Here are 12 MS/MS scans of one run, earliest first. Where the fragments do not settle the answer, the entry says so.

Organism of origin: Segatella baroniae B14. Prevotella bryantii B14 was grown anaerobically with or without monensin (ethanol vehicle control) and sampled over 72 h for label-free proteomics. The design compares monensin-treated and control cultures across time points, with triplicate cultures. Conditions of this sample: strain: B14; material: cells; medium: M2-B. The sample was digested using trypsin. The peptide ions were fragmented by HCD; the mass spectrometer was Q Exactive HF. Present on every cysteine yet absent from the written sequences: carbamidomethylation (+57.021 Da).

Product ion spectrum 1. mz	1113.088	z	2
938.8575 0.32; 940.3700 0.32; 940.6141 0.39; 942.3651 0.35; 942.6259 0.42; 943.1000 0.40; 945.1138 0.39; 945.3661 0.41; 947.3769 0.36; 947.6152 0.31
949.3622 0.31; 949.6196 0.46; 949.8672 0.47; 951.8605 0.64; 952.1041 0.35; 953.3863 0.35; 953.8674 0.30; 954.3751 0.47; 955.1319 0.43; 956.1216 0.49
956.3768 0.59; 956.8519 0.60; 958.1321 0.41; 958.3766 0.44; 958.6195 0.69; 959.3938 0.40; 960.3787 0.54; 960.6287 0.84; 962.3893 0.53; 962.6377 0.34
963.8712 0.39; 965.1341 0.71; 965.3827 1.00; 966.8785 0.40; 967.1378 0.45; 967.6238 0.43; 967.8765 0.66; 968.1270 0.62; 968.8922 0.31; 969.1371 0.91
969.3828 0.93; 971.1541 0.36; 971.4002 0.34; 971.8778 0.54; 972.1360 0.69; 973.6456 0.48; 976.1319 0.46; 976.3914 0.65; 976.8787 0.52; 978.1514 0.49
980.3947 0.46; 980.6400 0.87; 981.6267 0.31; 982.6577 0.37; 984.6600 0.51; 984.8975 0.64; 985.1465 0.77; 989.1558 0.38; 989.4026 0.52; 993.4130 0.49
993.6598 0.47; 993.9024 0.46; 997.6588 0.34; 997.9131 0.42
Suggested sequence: unassigned

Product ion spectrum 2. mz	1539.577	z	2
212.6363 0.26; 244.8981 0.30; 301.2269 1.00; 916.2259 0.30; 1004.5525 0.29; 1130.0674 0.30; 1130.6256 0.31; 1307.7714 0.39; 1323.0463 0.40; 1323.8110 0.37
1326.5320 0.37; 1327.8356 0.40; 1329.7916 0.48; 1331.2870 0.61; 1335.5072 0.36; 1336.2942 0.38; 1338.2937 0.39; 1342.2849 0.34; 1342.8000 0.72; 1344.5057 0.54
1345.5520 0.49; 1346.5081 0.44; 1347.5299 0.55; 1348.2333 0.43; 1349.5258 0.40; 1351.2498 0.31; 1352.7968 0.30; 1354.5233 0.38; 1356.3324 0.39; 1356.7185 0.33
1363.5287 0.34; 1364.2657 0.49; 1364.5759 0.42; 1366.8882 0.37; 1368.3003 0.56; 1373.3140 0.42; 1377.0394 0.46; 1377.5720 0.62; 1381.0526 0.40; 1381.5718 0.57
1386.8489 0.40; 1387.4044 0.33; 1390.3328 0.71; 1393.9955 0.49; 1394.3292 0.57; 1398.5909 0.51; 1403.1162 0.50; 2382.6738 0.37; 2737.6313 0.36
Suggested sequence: no confident match

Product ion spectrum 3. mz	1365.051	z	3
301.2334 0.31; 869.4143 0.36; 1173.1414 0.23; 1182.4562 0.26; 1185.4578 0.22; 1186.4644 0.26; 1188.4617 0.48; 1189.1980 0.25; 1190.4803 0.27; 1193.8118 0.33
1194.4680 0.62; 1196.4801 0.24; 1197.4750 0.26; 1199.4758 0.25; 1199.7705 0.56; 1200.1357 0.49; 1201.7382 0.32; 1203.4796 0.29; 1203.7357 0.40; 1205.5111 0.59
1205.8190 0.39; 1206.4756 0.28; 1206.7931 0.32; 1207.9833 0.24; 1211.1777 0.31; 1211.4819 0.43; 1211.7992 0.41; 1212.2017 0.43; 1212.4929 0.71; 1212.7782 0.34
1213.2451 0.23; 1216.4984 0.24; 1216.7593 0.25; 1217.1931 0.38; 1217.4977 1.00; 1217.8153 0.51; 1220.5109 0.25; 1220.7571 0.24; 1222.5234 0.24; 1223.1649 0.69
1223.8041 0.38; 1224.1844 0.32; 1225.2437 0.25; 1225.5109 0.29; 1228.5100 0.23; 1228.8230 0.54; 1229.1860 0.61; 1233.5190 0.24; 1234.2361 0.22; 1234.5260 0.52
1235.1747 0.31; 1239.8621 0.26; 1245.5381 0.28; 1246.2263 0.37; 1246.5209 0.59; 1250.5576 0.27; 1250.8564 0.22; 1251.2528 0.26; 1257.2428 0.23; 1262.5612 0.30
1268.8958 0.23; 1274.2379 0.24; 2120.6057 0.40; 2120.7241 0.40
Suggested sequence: not identified

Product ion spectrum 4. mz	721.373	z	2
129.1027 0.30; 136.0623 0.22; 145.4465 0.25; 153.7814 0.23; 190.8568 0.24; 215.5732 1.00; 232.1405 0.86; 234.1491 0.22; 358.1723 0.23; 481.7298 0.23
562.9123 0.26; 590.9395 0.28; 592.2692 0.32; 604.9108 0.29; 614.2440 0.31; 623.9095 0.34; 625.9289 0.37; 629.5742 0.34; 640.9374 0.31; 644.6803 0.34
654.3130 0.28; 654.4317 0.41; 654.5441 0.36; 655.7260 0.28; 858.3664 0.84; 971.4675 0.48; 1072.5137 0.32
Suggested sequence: KAVATLHEGSTDGR
Confidence in the match: probable, 90%
Mods: none
Protein's organism: Segatella baroniae
Ion assignments: y2 at 232.1405, y6 at 592.2692, y8 at 858.3664, y9 at 971.4675, y10 at 1072.5137

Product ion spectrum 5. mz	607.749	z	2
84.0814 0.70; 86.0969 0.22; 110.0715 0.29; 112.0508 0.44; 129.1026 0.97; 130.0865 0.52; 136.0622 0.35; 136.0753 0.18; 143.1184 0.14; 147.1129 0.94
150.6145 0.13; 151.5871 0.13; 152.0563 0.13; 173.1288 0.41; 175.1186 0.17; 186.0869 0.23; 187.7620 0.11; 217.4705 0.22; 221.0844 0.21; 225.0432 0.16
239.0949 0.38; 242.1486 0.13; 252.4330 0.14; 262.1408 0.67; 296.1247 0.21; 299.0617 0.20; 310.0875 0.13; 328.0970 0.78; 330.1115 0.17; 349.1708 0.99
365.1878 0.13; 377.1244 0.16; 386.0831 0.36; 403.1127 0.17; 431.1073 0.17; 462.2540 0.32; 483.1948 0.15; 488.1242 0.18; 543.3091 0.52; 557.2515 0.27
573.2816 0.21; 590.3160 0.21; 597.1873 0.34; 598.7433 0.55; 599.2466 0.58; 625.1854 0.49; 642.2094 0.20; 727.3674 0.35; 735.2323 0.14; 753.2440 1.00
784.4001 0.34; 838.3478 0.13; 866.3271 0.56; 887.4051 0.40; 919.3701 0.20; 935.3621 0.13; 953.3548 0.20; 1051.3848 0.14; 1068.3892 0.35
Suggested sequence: no peptide assigned

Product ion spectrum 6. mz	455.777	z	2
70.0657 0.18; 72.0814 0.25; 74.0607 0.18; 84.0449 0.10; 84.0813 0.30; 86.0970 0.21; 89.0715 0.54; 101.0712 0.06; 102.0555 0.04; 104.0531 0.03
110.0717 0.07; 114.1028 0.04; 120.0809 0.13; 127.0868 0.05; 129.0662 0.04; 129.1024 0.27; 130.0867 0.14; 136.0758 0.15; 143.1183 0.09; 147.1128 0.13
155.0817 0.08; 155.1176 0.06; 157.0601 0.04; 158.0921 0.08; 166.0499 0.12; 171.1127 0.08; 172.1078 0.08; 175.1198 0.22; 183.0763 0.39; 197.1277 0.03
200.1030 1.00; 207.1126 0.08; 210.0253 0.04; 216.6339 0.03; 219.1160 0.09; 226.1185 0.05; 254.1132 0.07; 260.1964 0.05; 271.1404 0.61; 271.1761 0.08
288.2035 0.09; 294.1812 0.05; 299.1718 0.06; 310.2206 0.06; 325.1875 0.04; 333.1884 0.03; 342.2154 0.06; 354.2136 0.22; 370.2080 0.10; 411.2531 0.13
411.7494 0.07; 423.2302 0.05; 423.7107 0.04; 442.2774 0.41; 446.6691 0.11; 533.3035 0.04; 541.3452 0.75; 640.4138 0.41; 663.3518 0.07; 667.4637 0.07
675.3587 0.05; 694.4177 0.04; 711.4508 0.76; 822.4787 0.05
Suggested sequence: none found

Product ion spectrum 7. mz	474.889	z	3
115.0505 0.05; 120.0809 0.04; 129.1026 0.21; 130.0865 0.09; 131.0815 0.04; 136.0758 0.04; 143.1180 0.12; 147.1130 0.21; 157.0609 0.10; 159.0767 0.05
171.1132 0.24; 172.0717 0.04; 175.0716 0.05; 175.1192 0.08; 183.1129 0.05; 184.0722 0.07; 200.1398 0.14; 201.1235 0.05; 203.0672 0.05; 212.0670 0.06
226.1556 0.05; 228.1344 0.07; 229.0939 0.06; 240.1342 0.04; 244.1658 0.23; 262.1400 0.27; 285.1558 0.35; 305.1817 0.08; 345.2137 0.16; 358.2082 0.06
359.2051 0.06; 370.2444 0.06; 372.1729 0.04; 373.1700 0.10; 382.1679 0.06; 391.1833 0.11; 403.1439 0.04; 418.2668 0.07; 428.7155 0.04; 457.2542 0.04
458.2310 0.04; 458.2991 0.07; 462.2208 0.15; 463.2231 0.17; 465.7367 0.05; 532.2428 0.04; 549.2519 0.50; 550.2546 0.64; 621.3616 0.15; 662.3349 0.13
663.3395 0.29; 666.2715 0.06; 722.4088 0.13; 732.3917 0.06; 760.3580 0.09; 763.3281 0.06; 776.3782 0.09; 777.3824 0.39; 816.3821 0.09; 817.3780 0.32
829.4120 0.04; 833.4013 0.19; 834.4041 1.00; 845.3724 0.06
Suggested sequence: no reliable match
Some peaks fit a peptide that may have been co-isolated: LGNLSAEDK (2+, m/z 473.75): y1 at 147.1130, b2 at 171.1132, y2 at 262.1400, b3 at 285.1558, y3 at 391.1833, y4 at 462.2208, y5 at 549.2519, y6 at 662.3349, y7 at 776.3782, y8 at 833.4013

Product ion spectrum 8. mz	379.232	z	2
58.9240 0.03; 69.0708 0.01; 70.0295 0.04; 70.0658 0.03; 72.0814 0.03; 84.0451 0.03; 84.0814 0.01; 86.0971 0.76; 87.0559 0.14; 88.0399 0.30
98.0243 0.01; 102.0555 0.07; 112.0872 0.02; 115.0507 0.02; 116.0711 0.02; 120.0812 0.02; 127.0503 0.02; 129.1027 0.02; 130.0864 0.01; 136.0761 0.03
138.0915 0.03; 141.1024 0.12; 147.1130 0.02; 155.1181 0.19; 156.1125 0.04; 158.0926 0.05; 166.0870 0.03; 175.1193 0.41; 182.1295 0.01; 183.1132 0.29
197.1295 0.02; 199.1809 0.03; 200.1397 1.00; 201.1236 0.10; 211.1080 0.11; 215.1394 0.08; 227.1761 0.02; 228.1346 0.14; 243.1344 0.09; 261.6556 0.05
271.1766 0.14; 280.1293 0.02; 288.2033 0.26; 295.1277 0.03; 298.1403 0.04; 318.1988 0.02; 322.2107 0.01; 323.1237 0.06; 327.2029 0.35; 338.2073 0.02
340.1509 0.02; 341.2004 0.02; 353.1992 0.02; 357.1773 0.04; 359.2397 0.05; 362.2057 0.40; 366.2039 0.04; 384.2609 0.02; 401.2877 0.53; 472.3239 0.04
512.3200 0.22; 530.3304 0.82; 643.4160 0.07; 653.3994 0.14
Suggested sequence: not identified

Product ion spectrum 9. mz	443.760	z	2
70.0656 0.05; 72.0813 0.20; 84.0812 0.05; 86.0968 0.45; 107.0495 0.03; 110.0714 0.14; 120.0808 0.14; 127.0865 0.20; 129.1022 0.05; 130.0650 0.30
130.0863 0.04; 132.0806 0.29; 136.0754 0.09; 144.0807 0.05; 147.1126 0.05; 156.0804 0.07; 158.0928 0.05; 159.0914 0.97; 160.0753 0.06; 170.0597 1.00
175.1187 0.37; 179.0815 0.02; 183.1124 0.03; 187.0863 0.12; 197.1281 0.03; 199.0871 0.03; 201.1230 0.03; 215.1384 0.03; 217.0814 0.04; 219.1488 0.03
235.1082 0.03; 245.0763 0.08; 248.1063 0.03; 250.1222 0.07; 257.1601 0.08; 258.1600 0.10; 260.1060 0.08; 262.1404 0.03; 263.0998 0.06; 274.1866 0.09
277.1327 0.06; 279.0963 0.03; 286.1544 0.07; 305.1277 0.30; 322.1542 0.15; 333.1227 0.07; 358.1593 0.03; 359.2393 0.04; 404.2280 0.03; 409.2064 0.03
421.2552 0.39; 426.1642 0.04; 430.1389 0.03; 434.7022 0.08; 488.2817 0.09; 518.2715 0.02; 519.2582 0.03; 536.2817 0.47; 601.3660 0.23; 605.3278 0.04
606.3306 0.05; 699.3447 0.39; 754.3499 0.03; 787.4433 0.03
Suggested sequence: VWIEALR
Confidence in the match: probable, 85%
Could also be: none of these [outside chance, 15%]
Mods: none
Protein's organism: Segatella baroniae
Ion assignments: y1 at 175.1187, y3 at 359.2393, y4 at 488.2817, y5 at 601.3660, y6 at 787.4433, b2 at 286.1544, y1-NH3 at 158.0928, a2 at 258.1600, imm V at 72.0813, imm L/I at 86.0968, imm W at 159.0914

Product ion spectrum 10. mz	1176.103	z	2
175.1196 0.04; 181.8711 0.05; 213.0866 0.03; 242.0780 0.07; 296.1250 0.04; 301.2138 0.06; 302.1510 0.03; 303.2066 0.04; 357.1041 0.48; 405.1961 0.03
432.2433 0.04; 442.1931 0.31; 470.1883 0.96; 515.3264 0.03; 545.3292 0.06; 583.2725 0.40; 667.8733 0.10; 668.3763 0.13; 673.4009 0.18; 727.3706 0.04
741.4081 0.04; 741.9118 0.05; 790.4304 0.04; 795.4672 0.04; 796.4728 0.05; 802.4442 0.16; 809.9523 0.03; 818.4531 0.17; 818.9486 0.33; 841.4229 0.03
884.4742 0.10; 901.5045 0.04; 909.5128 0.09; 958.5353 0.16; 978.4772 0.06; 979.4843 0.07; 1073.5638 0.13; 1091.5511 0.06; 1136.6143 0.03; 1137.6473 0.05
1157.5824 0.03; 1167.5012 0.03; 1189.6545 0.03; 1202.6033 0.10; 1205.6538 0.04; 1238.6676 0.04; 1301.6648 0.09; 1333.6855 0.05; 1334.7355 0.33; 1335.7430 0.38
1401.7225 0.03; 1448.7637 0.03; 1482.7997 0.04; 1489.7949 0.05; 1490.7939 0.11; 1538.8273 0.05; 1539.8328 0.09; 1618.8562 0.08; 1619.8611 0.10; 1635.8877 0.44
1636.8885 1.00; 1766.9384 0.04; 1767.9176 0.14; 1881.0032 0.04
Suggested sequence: no reliable match

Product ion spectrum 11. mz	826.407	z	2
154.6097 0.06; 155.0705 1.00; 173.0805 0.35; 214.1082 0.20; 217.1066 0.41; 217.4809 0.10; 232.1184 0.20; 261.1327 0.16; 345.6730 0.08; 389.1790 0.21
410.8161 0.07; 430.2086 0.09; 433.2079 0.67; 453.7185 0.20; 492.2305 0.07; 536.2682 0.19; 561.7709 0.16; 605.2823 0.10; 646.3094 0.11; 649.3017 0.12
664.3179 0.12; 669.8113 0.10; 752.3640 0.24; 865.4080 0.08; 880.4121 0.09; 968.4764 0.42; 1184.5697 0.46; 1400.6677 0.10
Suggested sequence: unknown

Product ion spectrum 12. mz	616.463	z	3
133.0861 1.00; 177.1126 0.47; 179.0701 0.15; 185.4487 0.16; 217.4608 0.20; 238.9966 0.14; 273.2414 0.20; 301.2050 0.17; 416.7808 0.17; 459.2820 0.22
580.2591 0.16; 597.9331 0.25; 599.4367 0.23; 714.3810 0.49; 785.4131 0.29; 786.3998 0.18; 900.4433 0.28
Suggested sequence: no confident match